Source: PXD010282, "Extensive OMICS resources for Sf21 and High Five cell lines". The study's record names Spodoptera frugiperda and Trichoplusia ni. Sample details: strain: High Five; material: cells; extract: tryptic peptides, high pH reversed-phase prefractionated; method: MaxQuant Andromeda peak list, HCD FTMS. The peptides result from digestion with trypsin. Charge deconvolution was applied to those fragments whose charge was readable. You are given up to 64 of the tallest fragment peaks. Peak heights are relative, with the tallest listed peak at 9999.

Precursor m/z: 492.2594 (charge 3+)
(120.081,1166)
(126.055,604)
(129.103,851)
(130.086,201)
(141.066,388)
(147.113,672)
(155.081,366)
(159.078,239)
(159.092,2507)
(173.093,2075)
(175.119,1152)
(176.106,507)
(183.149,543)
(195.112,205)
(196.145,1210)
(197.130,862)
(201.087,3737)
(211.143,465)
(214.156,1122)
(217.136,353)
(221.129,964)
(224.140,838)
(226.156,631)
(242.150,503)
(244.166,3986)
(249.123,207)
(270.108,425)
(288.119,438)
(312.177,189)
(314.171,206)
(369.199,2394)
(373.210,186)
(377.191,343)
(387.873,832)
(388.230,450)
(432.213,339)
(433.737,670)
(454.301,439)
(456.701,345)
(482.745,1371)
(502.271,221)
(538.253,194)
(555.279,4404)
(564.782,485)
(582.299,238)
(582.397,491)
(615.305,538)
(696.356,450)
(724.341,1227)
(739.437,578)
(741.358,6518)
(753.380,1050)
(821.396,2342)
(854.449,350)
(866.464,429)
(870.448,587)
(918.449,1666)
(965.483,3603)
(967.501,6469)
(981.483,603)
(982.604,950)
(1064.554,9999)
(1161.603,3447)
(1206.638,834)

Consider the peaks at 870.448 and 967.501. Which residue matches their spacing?
The residue mass of proline (P) is 97.053, which matches the gap of 97.053.

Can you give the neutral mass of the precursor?
Neutral mass = 3 × (m/z − 1.00728) = 1473.756 Da.

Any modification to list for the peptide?
No modifications to list.

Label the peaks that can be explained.
147.113 is y1+; 244.166 is y2+; 373.210 is y3+; 870.448 is y8+; 967.501 is y9+; 1064.554 is y10+; 1161.603 is y11+; 387.873 is y11+++; 201.087 is b2+; 314.171 is b3+; 129.103 is y1-H2O+; 130.086 is y1-NH3+; 226.156 is y2-H2O+; 502.271 is y4-H2O+; 173.093 is a2+; 120.081 is Imm-F

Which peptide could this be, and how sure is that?
AELPPPAAAHFEPK
Estimated probability: 0.99